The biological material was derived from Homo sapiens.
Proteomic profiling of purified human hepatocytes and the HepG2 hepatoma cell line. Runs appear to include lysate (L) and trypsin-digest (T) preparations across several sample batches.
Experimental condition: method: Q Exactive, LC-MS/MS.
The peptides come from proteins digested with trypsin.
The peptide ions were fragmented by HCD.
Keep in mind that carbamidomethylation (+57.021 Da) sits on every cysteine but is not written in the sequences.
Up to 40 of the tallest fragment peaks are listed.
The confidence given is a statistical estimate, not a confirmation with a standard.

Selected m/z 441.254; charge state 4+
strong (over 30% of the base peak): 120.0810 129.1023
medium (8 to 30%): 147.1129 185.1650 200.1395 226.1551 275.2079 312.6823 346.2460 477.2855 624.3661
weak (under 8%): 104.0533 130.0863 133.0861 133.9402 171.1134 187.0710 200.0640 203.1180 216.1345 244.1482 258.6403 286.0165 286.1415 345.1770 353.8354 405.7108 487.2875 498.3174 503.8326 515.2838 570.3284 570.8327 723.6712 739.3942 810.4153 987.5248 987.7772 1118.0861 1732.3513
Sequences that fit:
  SKEGIPKLVADFMAKK 99%
Formula: C80H136N20O22S | Explained intensity: 79% | Cleavages seen: 9 of 15 | Species: Homo sapiens | Residues the ladder does not order: S1-K2, G4-I5, P6-V9, A10-D11
Assigned peaks: immonium M at 104.05 | immonium F at 120.08 | y1-H2O at 129.10 | y1-NH3 at 130.09 | y1 at 147.11 | internal-GI at 171.11 | internal-EG at 187.07 | internal-AK at 200.14 | b2 at 216.13 | internal-PK at 226.16 | y2 at 275.21 | internal-VAD at 286.14 | y5^2 at 312.68 | b3 at 345.18 | y3 at 346.25 | y7^2 at 405.71 | y4 at 477.29 | a5 at 487.29 | b5 at 515.28 | y7 at 810.42